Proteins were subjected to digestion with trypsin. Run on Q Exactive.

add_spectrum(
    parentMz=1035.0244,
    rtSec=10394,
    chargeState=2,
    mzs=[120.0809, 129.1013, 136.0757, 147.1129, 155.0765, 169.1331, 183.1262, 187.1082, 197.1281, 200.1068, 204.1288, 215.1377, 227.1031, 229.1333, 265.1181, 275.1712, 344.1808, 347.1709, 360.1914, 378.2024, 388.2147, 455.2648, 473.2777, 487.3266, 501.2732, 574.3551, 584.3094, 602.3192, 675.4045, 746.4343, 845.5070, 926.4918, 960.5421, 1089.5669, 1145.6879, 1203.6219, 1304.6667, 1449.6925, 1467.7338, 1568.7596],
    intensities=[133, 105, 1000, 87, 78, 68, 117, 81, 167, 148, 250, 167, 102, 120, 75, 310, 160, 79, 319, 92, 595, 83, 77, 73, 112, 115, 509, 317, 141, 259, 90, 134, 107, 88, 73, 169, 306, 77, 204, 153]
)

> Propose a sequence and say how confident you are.
1. (pyro)-QLYLTYTNEDVATSVIAGK: 99%

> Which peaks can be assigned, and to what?
immonium Y = 136.0757, b5-H2O = 584.3094, a3 = 360.1914, b5 = 602.3192, y3 = 275.1712, y13 = 1304.6667, y8 = 746.4343, y14 = 1467.7338, y12 = 1203.6219, a2 = 197.1281, int. LT = 215.1377, y15 = 1568.7596, y7 = 675.4045, y6 = 574.3551, b4 = 501.2732, y10 = 960.5421, y1-H2O = 129.1013, int. YLT = 378.2024, y9 = 845.5070, y11 = 1089.5669, y1 = 147.1129, y2-NH3 = 187.1082, a4 = 473.2777, int. TY = 265.1181, y5 = 487.3266